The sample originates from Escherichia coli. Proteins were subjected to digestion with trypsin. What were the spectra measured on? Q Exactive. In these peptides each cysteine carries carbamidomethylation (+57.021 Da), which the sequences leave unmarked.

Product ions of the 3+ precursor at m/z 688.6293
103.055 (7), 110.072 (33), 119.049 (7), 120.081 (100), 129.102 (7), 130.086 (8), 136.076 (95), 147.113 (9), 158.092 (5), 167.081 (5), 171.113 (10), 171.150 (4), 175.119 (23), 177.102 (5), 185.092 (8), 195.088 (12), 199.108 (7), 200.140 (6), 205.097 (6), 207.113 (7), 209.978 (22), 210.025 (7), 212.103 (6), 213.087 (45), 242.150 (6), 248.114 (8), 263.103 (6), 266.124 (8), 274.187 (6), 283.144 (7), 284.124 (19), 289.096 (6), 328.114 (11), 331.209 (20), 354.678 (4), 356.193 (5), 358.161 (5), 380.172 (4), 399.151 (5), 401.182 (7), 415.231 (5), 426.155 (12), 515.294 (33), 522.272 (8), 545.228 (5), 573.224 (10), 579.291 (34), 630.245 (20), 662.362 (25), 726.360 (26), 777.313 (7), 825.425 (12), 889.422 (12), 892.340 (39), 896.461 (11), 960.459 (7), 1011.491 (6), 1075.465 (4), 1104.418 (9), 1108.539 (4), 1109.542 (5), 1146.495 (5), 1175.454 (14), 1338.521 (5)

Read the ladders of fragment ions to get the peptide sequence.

The precursor at m/z 688.6293 with charge 3+ has a neutral mass of 2062.866 Da.

y ladder, starting at 19.018 for water plus a proton, read from the C-terminus:
y1 175.119: +156.101 = R
y2 274.187: +99.068 = V
y4 522.272: +248.085 = possibly M(+15.99) + T (order not shown)
y5 579.291: +57.019 = G
y6 726.360: +147.069 = F
y7 889.422: +163.062 = Y
y8 960.459: +71.037 = A
Gap from the last y ion to MH+: 1103.41 = a gap of unknown composition

Series: b; read from: N-terminus; start: a proton (1.007):
b2 195.088: +194.081 = possibly G + H (order not shown)
b3 266.124: +71.036 = A
b4 426.155: +160.031 = C(+57.02)
b5 573.224: +147.069 = F
b6 630.245: +57.021 = G
b7 777.313: +147.068 = F
b8 892.340: +115.027 = D
b10 1104.418: +212.078 = possibly D + P (order not shown)
b11 1175.454: +71.036 = A
b12 1338.521: +163.067 = Y

From these steps alone: <gap 194.081>ACFGFD<gap 212.078>AYFG<gap 248.085>VR.

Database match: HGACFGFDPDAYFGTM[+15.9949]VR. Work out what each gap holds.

The gap of 194.081 is HG, calculated 194.080.
The gap of 212.078 is PD, calculated 212.080.
The gap of 248.085 is TM[+15.9949], calculated 248.083.
Its calculated mass is 2062.867 Da, and the precursor gives 2062.866.

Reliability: 0.99
Marked peaks:
175.12 → y1
274.19 → y2
522.27 → y4
579.29 → y5
726.36 → y6
889.42 → y7
960.46 → y8
195.09 → b2
266.12 → b3
426.16 → b4
573.22 → b5
630.25 → b6
777.31 → b7
892.34 → b8
1104.42 → b10
1175.45 → b11
1338.52 → b12
158.09 → y1-NH3
515.29 → y5-CH4SO
662.36 → y6-CH4SO
354.68 → y6-H2O++
825.43 → y7-CH4SO
896.46 → y8-CH4SO
1011.49 → y9-CH4SO
1108.54 → y10-CH4SO
248.11 → b3-H2O
545.23 → a5
177.10 → internal FG-CO
185.09 → internal DP-CO
205.10 → internal FG
213.09 → internal DP
263.10 → internal FD
284.12 → internal PDA
289.10 → internal GAC
328.11 → internal DPD
399.15 → internal DPDA
110.07 → imm. H
120.08 → imm. F
136.08 → imm. Y
1109.54 → y10-CH4SO isotope